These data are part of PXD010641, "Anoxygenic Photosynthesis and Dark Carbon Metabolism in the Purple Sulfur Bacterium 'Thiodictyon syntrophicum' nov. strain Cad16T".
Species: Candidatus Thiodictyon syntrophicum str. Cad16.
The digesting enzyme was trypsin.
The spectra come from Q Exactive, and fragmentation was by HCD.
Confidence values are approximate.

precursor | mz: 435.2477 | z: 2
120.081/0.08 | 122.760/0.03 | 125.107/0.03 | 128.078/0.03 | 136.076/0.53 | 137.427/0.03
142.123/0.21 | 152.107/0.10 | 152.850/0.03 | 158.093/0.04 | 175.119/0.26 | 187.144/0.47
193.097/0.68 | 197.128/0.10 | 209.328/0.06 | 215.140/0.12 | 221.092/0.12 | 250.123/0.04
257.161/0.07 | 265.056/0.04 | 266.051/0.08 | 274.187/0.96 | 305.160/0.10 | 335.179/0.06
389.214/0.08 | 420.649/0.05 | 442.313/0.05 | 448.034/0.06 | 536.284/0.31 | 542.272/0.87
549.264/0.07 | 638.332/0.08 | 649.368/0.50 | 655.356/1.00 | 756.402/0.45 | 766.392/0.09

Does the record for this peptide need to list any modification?
No reportable modification.

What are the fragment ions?
y1 +R	175.119
y4 +GYF	542.272
y5 +L	655.356
y6 +T	756.402
b2 +LT	215.140
y1-17	158.093
y2-17	305.160
y5-17	638.332
b2-18	197.128
a2	187.144
internal-GY-28	193.097
internal-GY	221.092
imm. F	120.081
imm. Y	136.076

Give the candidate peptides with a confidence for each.
LTLGYFR - secure, 98%

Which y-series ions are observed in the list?
y1, y4, y5 and y6.